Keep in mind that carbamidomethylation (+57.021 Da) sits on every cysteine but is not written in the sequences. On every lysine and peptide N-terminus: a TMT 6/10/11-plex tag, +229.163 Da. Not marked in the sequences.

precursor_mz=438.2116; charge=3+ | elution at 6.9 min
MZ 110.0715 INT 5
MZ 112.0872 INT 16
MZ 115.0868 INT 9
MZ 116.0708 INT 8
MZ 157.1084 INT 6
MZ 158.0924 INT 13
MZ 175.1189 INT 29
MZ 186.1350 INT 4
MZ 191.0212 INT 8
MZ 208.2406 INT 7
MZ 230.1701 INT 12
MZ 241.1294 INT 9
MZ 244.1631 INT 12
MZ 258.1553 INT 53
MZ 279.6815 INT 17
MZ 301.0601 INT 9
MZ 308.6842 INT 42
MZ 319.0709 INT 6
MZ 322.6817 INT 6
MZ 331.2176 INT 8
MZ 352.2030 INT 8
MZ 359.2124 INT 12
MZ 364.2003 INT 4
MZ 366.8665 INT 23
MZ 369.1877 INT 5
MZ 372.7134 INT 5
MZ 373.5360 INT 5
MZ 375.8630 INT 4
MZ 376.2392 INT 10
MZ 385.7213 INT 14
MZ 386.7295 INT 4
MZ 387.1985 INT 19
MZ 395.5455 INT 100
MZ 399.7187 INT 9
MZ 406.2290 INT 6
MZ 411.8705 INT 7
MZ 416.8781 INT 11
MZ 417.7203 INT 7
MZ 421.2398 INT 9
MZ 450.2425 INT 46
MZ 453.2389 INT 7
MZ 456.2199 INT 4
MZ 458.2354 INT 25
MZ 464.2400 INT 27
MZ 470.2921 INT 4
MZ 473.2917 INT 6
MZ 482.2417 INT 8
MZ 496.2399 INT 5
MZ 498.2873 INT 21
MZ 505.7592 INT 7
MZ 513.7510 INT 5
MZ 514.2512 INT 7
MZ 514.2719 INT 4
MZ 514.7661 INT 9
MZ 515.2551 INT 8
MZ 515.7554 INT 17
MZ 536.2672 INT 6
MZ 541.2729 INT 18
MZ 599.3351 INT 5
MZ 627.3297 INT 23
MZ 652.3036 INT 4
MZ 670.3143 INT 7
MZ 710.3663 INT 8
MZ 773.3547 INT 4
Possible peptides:
1. EREM(+15.99)AEM(+15.99)R (very strong)
Chemical formula: C48[13C]4H90N15[15N]O19S2
Precursor error: +1.2 ppm
Intensity explained: 31%
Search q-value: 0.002
Protein match: Prelamin-A/C (LMNA, P02545)
Measured neutral mass: 1311.613 Da
Residues whose order the peaks leave open: R2-E3, M4-E6
Marked peaks:
| m/z | ion |
|---|---|
| 112.0872 | immonium R-NH3 |
| 157.1084 | y1-H2O |
| 158.0924 | y1-NH3 |
| 175.1189 | y1 |
| 230.1701 | cleaved tag |
| 258.1553 | y2-CH4SO |
| 322.6817 | b3++ |
| 331.2176 | a1 |
| 359.2124 | b1 |
| 387.1985 | b4-H2O++ |
| 416.8781 | precursor-CH4SO+++ |
| 458.2354 | y4-CH4SO |
| 496.2399 | b6++ |
| 498.2873 | b2-NH3 |
| 627.3297 | b3-NH3 |

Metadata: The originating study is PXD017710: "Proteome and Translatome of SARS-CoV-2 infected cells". organism=Homo sapiens. Experimental condition: run type: fraction series; material: cells; fraction: 1. The digesting enzyme was trypsin. Spectra were acquired by HCD fragmentation; the instrument was Q Exactive HF.